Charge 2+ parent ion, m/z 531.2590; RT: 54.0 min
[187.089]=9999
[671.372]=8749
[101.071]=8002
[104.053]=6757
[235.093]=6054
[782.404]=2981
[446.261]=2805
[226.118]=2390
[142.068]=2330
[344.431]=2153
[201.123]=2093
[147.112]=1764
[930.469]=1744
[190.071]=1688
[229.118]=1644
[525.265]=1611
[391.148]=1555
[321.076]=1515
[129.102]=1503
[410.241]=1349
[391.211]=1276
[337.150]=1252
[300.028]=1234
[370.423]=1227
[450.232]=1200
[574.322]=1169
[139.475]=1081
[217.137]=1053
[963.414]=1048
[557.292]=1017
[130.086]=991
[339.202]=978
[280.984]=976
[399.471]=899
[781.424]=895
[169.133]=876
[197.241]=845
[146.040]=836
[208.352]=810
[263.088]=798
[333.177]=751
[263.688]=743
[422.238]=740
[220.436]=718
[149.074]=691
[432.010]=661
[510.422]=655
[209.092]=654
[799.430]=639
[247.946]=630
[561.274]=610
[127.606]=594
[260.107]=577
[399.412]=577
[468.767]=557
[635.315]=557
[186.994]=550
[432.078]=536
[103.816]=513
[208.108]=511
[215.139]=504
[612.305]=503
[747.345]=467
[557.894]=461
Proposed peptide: MMQPQLADK
Match probability: 99%
Modifications: none
Chemical formula: C44H76N12O14S2
Error: -1.0 ppm
Intensity explained: 52%
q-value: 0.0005
Protein match: Valine--tRNA ligase (valS, Q8XCB3)
Position in protein: 585-593
Peptide ends: one end was not made by the enzyme
Identified fragments:
- imm Q, 101.071
- imm M, 104.053
- y1-H2O, 129.102
- y1-NH3, 130.086
- y1, 147.112
- a2, 235.093
- b2, 263.088
- y3, 333.177
- int PQL, 339.202
- b3, 391.148
- y7-H2O^2, 391.211
- int PQLA, 410.241
- y4, 446.261
- int PQLAD, 525.265
- y5-NH3, 557.292
- y5, 574.322
- y6, 671.372
- y7-H2O, 781.424
- y7-NH3, 782.404
- y7, 799.430
- y8, 930.469

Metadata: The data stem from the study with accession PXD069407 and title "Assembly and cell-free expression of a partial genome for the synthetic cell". Recorded for this sample: material: cell-free expression reaction (PURE system); time: 16 h at 37 °C; extract: tryptic digest. Digestion protease: trypsin. These spectra were measured on Q Exactive.